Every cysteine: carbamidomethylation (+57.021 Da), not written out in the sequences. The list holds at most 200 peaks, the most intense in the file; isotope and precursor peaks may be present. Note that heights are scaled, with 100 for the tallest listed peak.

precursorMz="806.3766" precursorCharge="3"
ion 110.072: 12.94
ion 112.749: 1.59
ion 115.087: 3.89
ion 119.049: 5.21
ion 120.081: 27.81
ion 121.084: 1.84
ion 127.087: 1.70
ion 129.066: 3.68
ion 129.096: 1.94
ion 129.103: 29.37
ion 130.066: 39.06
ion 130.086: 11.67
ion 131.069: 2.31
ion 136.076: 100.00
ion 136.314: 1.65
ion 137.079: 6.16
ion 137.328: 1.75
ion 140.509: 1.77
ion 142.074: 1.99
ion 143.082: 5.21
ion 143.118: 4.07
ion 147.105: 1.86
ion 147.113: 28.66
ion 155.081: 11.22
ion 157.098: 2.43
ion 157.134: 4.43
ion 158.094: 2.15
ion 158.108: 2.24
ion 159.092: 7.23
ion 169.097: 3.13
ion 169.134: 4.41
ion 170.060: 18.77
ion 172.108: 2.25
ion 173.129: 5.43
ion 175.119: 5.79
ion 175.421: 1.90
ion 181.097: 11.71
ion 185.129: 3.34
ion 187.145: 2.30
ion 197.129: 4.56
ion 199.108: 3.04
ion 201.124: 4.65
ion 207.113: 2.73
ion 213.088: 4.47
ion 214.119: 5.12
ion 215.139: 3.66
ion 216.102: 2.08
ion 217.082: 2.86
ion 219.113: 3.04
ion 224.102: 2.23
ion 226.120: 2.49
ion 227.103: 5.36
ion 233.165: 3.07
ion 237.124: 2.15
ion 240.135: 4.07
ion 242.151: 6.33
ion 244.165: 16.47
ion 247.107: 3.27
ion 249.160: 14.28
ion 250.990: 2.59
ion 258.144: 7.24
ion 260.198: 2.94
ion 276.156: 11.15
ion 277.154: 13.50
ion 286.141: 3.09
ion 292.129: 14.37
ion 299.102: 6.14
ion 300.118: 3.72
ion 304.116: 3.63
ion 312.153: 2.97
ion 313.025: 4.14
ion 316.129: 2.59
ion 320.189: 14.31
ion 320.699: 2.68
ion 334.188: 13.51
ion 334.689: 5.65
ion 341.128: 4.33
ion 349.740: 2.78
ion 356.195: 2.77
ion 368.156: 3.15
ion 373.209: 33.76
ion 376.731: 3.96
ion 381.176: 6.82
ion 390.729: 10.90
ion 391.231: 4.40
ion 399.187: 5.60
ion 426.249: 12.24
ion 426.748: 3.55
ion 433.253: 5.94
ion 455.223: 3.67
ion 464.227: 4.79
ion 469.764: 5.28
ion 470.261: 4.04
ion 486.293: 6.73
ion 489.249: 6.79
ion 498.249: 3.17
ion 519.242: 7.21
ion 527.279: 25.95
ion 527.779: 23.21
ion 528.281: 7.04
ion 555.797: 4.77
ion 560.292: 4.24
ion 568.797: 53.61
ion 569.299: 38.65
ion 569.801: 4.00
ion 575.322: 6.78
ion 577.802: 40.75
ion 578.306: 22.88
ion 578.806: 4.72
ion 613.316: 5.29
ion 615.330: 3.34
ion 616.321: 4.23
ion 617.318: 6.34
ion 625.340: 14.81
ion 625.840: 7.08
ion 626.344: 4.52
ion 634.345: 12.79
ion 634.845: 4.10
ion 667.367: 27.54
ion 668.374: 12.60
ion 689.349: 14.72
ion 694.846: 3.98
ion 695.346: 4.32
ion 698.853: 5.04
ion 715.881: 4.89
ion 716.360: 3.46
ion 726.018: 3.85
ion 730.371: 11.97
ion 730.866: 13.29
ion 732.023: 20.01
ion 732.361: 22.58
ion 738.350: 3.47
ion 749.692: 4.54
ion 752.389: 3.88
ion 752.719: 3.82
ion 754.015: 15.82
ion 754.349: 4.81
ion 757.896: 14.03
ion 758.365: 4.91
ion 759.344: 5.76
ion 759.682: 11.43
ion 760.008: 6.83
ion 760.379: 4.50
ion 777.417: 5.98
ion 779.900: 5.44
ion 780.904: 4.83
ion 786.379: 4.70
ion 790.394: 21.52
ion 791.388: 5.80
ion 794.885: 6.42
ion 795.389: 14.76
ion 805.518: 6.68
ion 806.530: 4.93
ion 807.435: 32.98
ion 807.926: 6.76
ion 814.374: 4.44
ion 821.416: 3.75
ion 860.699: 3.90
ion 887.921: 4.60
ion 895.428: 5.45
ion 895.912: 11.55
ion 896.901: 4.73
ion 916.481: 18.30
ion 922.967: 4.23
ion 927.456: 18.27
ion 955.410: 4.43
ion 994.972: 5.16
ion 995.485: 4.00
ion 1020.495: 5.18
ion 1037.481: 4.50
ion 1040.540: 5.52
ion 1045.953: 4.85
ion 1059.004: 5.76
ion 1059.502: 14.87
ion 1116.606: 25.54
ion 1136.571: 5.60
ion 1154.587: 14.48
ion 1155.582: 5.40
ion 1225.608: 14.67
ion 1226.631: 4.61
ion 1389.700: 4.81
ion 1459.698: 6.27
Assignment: (carb)-APGCTLWEAYANLHTAVNEEK
Confidence: confident, 99%
Calculated mass: 2416.1118 Da; Precursor error: -1.6 ppm; Matched intensity: 38%; Precursor neutral mass: 2416.108 Da; Order taken from the database: A1-C4, T5-L6, A16-V17, N18-E19
Fragment assignments: imm H (110.072); y1-H2O+ (129.103); y2-NH3++ (130.066); y1-NH3+ (130.086); imm Y (136.076); imm Y isotope (137.079); y1+ (147.113); imm W (159.092); y2-H2O+ (258.144); y2+ (276.156); y8-H2O++ (455.223); y8++ (464.227); y4+ (519.242); y10-H2O++ (568.797); y10-H2O++ isotope (569.299); y10-H2O++ 2nd isotope (569.801); y10++ (577.802); y10++ isotope (578.306); y10++ 2nd isotope (578.806); y11++ (613.316); y6+ (689.349); y12++ (694.846); y12++ isotope (695.346); y13++ (730.371); y13++ isotope (730.866); y14-NH3++ (786.379); y7+ (790.394); y14++ (794.885); b14++ (814.374); y15++ (887.921); y8+ (927.456); y17++ (994.972); y9+ (1040.540); y10-H2O+ (1136.571); y10+ (1154.587); y10+ isotope (1155.582); y11+ (1225.608); y13+ (1459.698)

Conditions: Taxon: Homo sapiens. Fragmentation was done with HCD.